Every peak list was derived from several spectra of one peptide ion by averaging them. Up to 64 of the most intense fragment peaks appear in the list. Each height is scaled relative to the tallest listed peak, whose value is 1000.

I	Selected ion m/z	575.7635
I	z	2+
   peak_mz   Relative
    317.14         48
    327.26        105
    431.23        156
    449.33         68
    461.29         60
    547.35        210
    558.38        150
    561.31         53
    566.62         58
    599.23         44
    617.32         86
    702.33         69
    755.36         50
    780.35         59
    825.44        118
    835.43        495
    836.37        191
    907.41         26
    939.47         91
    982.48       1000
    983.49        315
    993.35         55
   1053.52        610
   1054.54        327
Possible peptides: {"PAFDEGMQQK": 0.99}
Modified residues: none
Elemental formula: C49H75N13O17S
Monoisotopic mass: 1149.5125 Da
Bond coverage: 5 of 9
From protein: Dipeptidyl carboxypeptidase (dcp, P24171)
Position in protein: 30-39
Taxon: Escherichia coli
Order not shown by the fragments: E5-G6, M7-K10
Matched peaks: 982.48: y8, 1053.52: y9, 835.43: y7, 1054.54: y9+i, 983.49: y8+i, 836.37: y7+i, 431.23: b4, 617.32: b6, 702.33: y6-H2O, 599.23: b6-H2O

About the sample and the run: Taxon: Escherichia coli. The fragmentation method was HCD. Low-resolution MS/MS; allow 0.5 m/z on fragment masses.